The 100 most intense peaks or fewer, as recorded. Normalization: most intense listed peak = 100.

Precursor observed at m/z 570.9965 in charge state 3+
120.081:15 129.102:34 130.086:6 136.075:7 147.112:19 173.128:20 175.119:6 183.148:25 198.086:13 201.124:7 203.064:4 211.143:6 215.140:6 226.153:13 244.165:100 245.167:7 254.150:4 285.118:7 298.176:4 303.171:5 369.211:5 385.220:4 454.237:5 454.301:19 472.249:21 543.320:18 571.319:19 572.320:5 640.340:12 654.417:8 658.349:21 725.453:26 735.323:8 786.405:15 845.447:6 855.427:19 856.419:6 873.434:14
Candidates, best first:
1) RVESVSQSLASLPIPK [0.99]
PTMs: none
Chemical formula: C75H131N21O24
Calculated mass: 1709.9676 Da
Intensity explained: 81%
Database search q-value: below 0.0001
Precursor neutral mass: 1709.968 Da
Identified fragments: 147.11 -> y1, 244.17 -> y2, 454.30 -> y4, 654.42 -> y6, 725.45 -> y7, 385.22 -> b3, 472.25 -> b4, 658.35 -> b6, 786.41 -> b7, 873.43 -> b8, 129.10 -> y1-H2O, 130.09 -> y1-NH3, 226.15 -> y2-H2O, 120.08 -> b2-NH3(2+), 454.24 -> b4-H2O, 640.34 -> b6-H2O, 855.43 -> b8-H2O, 856.42 -> b8-NH3, 845.45 -> a8, 173.13 -> int. SL-CO, 183.15 -> int. LP-CO, 201.12 -> int. SL, 211.14 -> int. LP, 298.18 -> int. SLP, 369.21 -> int. ASLP, 245.17 -> y2 isotope

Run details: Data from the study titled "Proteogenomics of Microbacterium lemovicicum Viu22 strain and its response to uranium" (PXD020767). The sample was obtained from Microbacterium sp. LEw-1055. The sample: strain: Viu22. The peptides result from digestion with trypsin. The mass spectrometer used for acquisition was Q Exactive HF.